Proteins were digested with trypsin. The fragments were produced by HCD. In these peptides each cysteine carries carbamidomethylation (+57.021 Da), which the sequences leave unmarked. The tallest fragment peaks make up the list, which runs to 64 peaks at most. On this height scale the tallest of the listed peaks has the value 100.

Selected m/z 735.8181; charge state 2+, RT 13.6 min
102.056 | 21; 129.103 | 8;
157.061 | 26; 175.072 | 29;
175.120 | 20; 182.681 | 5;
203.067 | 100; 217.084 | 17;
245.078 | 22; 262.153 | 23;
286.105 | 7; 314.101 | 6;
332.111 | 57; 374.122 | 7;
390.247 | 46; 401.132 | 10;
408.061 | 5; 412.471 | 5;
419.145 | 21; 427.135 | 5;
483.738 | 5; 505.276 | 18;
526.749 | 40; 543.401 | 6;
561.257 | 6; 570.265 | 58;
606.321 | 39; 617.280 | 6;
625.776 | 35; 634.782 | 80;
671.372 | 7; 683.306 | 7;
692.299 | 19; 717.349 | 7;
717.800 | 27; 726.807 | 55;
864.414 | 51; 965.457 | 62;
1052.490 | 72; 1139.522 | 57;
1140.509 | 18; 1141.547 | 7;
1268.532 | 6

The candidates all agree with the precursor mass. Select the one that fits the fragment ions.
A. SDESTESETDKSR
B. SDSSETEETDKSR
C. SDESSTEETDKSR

The answer is C.

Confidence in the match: 0.99
Annotated peaks: y1+ 175.120 | y2+ 262.153 | y3+ 390.247 | y4+ 505.276 | y5+ 606.321 | y7+ 864.414 | y8+ 965.457 | y9+ 1052.490 | y9++ 526.749 | y10+ 1139.522 | y10++ 570.265 | y11++ 634.782 | y12++ 692.299 | b2+ 203.067 | b3+ 332.111 | b4+ 419.145 | y6-H2O+ 717.349 | y10-H2O++ 561.257 | y11-H2O++ 625.776 | b3-H2O+ 314.101 | b4-H2O+ 401.132 | a2+ 175.072 | prec-H2O++ 726.807 | internal ES 217.084 | internal DE 245.078 | immonium E 102.056